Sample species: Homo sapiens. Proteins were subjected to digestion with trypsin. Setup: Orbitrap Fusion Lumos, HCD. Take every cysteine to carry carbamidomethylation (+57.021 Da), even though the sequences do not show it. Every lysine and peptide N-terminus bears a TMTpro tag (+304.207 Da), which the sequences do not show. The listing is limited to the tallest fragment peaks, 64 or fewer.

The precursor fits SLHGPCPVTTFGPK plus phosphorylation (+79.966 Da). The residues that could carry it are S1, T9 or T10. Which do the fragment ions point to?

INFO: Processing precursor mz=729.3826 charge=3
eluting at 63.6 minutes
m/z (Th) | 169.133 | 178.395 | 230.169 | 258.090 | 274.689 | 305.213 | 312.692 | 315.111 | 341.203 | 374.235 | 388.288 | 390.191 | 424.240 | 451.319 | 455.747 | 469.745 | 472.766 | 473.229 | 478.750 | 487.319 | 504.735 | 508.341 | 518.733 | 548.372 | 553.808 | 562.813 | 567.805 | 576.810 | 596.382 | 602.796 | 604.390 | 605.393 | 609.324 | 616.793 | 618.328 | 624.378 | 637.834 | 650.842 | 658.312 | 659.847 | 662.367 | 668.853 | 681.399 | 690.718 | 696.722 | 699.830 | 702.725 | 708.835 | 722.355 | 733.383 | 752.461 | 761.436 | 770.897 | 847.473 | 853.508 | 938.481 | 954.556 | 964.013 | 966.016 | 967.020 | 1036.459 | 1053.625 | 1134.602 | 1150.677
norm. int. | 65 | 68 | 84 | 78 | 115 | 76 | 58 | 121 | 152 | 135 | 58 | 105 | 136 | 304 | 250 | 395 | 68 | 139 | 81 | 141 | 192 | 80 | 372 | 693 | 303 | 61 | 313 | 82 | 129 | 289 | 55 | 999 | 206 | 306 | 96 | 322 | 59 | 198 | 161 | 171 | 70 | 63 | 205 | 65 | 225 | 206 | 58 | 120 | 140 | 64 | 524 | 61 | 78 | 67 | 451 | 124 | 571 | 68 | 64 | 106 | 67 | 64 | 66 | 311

site: S1 | peptide: S[+79.9663]LHGPCPVTTFGPK. What is seen for b6++ at 518.733, y6 at 954.556 and y8 at 1150.677 fits S1 and does not fit T9. Take b6++ at 518.733, y5 at 853.508 and y6 at 954.556: this evidence fits S1 and not T10.

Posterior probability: 0.99
Peak annotations: y1 = 451.319, y2 = 548.372, y2++ = 274.689, y3 = 605.393, y4 = 752.461, y5 = 853.508, y6 = 954.556, y7 = 1053.625, y8 = 1150.677, b3 = 722.355, b4++ = 390.191, b6 = 1036.459, b6++ = 518.733, b8++ = 616.793, b2-H3PO4 = 487.319, b3-H3PO4 = 624.378, b3-H3PO4++ = 312.692, b4-H3PO4 = 681.399, b4-H3PO4++ = 341.203, b6-H3PO4 = 938.481, b6-H3PO4++ = 469.745, b8-H3PO4 = 1134.602, b8-H3PO4++ = 567.805, b9-H3PO4++ = 618.328, b9-H2O++ = 658.312, b10-H3PO4++ = 668.853, b10-H2O++ = 708.835, b12-H3PO4++ = 770.897, prec-H3PO4+++ = 696.722, PC internal = 258.090, GPC internal = 315.111, intact tag = 305.213